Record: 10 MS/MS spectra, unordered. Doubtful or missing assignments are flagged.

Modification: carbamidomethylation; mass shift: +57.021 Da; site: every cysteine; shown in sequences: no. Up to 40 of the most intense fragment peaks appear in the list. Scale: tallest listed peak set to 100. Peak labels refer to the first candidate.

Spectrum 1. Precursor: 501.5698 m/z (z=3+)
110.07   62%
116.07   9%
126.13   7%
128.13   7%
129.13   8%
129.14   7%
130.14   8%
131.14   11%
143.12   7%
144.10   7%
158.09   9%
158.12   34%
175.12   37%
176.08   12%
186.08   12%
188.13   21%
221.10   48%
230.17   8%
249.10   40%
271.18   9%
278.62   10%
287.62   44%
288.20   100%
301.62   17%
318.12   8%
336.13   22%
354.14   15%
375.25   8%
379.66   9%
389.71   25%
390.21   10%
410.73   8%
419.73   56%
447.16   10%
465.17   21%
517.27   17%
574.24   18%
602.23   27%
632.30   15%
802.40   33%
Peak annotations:
175.12 → y1+
288.20 → y2+
517.27 → y4+
632.30 → y5+
802.40 → y7+
249.10 → b2+
336.13 → b3+
465.17 → b4+
602.23 → b5+
301.62 → b5++
379.66 → b7++
158.09 → y1-NH3+
271.18 → y2-NH3+
318.12 → b3-H2O+
447.16 → b4-H2O+
221.10 → a2+
574.24 → a5+
354.14 → int. HSE
110.07 → immonium H
Peptide: (pyro)-QHSEHVGLDNDLR
Posterior probability: 0.99

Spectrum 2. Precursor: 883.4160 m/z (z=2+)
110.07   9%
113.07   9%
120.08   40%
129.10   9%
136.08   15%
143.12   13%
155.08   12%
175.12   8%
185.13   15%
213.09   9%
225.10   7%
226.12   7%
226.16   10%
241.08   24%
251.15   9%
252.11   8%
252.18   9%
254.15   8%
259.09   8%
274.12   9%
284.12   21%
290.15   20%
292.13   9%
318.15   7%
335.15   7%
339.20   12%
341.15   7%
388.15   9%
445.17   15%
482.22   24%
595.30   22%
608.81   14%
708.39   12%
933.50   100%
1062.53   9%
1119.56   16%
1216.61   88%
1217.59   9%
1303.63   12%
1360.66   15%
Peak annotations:
175.12 → y1+
335.15 → y2+
482.22 → y3+
595.30 → y4+
708.39 → y5+
933.50 → y7+
1062.53 → y8+
1119.56 → y9+
1216.61 → y10+
608.81 → y10++
1360.66 → y12+
259.09 → b2+
241.08 → b2-H2O+
388.15 → b3-H2O+
445.17 → b4-H2O+
155.08 → int. PG
226.12 → int. PQ
274.12 → int. FGS-H2O
284.12 → int. PGE
292.13 → int. FGS
339.20 → int. PQI
120.08 → immonium F
Peptide: (ac)-TDFGSPGEPQIIFCR
Posterior probability: 0.99

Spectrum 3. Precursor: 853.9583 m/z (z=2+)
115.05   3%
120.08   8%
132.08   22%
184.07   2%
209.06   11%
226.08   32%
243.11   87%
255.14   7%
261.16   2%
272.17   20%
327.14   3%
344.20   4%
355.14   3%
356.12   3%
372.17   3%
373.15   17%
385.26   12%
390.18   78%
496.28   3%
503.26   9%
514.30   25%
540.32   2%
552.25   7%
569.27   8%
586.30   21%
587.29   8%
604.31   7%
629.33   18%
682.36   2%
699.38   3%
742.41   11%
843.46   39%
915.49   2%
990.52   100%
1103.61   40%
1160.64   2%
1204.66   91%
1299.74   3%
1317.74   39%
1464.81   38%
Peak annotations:
272.17 → y2+
385.26 → y3+
514.30 → y4+
629.33 → y5+
742.41 → y6+
843.46 → y7+
990.52 → y8+
1103.61 → y9+
1204.66 → y10+
1317.74 → y11+
1464.81 → y12+
243.11 → b2+
390.18 → b3+
503.26 → b4+
604.31 → b5+
255.14 → y2-NH3+
226.08 → b2-NH3+
372.17 → b3-H2O+
373.15 → b3-NH3+
586.30 → b5-H2O+
699.38 → b6-H2O+
261.16 → int. FL
120.08 → immonium F
Peptide: NQFLTIFTLDELPR
Posterior probability: 0.99

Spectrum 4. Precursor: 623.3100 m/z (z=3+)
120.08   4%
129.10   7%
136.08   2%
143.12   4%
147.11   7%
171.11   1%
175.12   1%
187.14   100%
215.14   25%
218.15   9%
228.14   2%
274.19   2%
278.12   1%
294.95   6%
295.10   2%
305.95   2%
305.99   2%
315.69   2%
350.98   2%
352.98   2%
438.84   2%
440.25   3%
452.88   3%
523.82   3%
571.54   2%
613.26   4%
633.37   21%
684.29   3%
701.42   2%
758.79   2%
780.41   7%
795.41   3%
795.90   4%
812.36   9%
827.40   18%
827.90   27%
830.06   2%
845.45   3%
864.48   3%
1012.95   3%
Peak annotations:
147.11 → y1+
218.15 → y2+
827.40 → y13++
215.14 → b2+
129.10 → y1-H2O+
187.14 → a2+
120.08 → immonium F
827.90 → y13++ 13C
Peptide: TLEEDEEELFKMRAK
Posterior probability: 0.60
Lower-ranked matches: TLNDM(ox)RQEYEQLIAK (prob. 0.10)

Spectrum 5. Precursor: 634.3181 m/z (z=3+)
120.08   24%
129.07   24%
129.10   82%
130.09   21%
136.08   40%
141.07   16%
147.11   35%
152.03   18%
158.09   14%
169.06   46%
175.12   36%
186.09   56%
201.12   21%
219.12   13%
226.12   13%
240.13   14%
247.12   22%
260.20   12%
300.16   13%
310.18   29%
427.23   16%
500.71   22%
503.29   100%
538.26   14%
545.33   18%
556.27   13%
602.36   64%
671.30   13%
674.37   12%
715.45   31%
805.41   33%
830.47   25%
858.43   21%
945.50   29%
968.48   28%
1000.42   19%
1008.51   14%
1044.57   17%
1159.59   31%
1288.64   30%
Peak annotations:
175.12 → y1+
503.29 → y4+
602.36 → y5+
715.45 → y6+
830.47 → y7+
945.50 → y8+
1044.57 → y9+
1159.59 → y10+
1288.64 → y11+
186.09 → b2+
169.06 → b2-NH3+
158.09 → a2+
226.12 → int. QP
427.23 → int. PSNK
556.27 → int. PSNKE
671.30 → int. PSNKED
Peptide: GQPSNKEDVDDLVSQLR with an M+1 precursor
Posterior probability: 0.85

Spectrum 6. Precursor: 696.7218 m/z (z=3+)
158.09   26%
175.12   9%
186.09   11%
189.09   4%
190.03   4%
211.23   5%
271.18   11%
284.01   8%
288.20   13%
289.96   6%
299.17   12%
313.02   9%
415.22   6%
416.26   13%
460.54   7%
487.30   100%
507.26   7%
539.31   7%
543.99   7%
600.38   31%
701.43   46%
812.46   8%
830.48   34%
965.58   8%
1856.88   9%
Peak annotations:
175.12 → y1+
288.20 → y2+
416.26 → y3+
487.30 → y4+
600.38 → y5+
701.43 → y6+
830.48 → y7+
186.09 → b2+
299.17 → b3+
812.46 → y7-H2O+
158.09 → a2+
271.18 → a3+
415.22 → int. ETLA
Peptide: NALGNVFVSELLETLAQLR with an M+1 precursor
Posterior probability: 0.90

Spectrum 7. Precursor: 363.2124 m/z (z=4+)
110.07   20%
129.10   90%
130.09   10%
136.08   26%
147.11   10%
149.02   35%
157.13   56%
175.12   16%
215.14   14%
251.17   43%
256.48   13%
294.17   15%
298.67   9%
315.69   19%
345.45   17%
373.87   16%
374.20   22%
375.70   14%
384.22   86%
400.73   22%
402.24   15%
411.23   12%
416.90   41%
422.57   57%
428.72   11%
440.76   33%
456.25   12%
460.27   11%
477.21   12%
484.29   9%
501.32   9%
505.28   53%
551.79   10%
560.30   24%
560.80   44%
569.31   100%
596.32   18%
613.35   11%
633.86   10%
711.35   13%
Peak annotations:
175.12 → y1+
130.09 → y3+++
501.32 → y4+
251.17 → y4++
315.69 → y5++
384.22 → y6++
256.48 → y6+++
440.76 → y7++
294.17 → y7+++
505.28 → y8++
569.31 → y9++
422.57 → y10+++
460.27 → y11+++
345.45 → y11++++
484.29 → y4-NH3+
375.70 → y6-NH3++
560.30 → y9-H2O++
560.80 → y9-NH3++
157.13 → a2+
110.07 → immonium H
Peptide: ALKQEIHELRGR
Posterior probability: 0.99

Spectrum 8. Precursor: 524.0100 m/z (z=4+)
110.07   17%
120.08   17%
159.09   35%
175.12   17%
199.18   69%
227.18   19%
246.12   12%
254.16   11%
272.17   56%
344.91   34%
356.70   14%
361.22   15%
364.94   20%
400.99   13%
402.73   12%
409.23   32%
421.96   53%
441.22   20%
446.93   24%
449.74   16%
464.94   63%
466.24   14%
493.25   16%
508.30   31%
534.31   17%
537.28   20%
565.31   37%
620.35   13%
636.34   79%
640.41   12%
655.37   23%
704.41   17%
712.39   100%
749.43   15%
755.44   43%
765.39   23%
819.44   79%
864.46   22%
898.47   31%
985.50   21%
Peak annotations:
175.12 → y1+
272.17 → y2+
409.23 → y3+
508.30 → y4+
655.37 → y5+
712.39 → y6+
356.70 → y6++
898.47 → y7+
449.74 → y7++
985.50 → y8+
493.25 → y8++
565.31 → b5+
636.34 → b6+
749.43 → b7+
864.46 → b8+
254.16 → y2-H2O+
441.22 → y7-NH3++
466.24 → int. PRPD
537.28 → int. PRPDA
110.07 → immonium H
120.08 → immonium F
159.09 → immonium W
Peptide: VPRPDALDN(deam)ESWGFVHPR
Posterior probability: 0.95

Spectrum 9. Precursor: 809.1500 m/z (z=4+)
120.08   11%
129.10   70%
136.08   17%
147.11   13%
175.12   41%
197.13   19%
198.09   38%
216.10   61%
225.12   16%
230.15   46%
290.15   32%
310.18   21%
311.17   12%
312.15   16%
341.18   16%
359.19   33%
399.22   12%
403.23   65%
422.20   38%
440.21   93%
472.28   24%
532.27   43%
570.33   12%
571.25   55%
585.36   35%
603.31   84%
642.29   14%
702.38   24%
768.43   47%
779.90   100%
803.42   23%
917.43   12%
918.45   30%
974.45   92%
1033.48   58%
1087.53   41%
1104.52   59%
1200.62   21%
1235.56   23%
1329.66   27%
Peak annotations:
175.12 → y1+
290.15 → y2+
403.23 → y3+
532.27 → y4+
603.31 → y5+
702.38 → y6+
803.42 → y7+
918.45 → y8+
1033.48 → y9+
1104.52 → y10+
1235.56 → y11+
Peptide: (ac)-DTVSEDTIRLIEKQISQMADDTVAELDR
Posterior probability: 0.90

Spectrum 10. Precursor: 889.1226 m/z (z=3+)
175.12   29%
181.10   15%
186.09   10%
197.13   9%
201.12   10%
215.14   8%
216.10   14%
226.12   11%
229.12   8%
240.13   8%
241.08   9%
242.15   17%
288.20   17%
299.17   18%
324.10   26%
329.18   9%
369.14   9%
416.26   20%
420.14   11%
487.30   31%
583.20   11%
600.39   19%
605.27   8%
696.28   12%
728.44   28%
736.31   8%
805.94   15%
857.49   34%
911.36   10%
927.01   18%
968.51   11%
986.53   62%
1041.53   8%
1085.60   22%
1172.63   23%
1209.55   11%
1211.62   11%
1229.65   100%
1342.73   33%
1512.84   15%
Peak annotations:
175.12 → y1+
288.20 → y2+
416.26 → y3+
487.30 → y4+
600.39 → y5+
728.44 → y6+
857.49 → y7+
986.53 → y8+
1085.60 → y9+
1172.63 → y10+
1229.65 → y11+
1342.73 → y12+
1512.84 → y14+
324.10 → b2+
583.20 → b4+
696.28 → b5+
1209.55 → b10+
968.51 → y8-H2O+
186.09 → int. QG
201.12 → int. LS
216.10 → int. SQ
229.12 → int. VE
242.15 → int. QL
299.17 → int. IQG
329.18 → int. QLS
420.14 → int. CMQ
Peptide: YCMQLSQIQGLIGSVEEQLAQLR with an M+1 precursor
Posterior probability: 0.90

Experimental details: Sample: Homo sapiens. The sample was digested using trypsin. Fragmentation by HCD.